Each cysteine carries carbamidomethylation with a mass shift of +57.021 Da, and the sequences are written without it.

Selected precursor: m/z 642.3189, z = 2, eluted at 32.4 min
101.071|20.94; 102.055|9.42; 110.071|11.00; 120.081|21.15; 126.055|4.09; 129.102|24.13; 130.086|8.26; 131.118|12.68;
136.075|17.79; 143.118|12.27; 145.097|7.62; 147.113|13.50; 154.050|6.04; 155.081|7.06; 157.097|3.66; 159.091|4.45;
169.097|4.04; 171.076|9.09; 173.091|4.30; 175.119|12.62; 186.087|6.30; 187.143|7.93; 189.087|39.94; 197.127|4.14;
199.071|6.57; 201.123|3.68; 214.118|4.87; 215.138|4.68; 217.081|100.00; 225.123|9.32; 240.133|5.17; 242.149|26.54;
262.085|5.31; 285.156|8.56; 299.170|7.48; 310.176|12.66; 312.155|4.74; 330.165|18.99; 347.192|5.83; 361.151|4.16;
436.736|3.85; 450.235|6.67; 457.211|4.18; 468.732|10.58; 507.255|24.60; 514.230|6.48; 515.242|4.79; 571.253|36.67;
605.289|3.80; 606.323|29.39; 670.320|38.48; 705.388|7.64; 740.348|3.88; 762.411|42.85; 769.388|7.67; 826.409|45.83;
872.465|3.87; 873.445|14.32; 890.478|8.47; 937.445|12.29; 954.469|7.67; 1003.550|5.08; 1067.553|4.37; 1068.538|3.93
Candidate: SELQGVVGGM(+15.99)YK (confidence 0.99)
Modified residues: oxidation on M10
Elemental formula: C55H90N14O19S
Theoretical neutral mass: 1282.6227 Da
Intensity explained: 75%
Backbone bonds with an ion: 10 of 11
Species: Phaeodactylum tricornutum
Precursor neutral mass: 1282.623 Da
Matched peaks: 217.081 -> b2; 826.409 -> y8; 762.411 -> y8-CH4SO; 189.087 -> a2; 670.320 -> y6; 571.253 -> y5; 606.323 -> y6-CH4SO; 242.149 -> internal LQ; 507.255 -> y5-CH4SO; 129.102 -> y1-H2O; 101.071 -> imm(Q); 330.165 -> b3; 136.075 -> imm(Y); 147.113 -> y1; 310.176 -> y2; 937.445 -> y9-NH3; 102.055 -> imm(E); 285.156 -> internal QGV; 130.086 -> y1-NH3; 769.388 -> y7; 954.469 -> y9; 705.388 -> y7-CH4SO; 299.170 -> internal LQG; 450.235 -> y4-CH4SO; 199.071 -> b2-H2O; 514.230 -> y4; 186.087 -> internal QG; 262.085 -> internal GGM(+15.99); 1003.550 -> y10-CH4SO; 214.118 -> internal VGG; 515.242 -> b5; 312.155 -> b3-H2O; 1067.553 -> y10; 457.211 -> y3; 361.151 -> internal VGGM(+15.99); 157.097 -> internal GV

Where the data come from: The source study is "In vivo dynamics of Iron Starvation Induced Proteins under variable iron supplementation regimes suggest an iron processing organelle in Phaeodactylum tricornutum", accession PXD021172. The sample analysed here came from Phaeodactylum tricornutum. The sample: material: cells. Protein cleavage by trypsin. Acquisition instrument: Q Exactive Plus.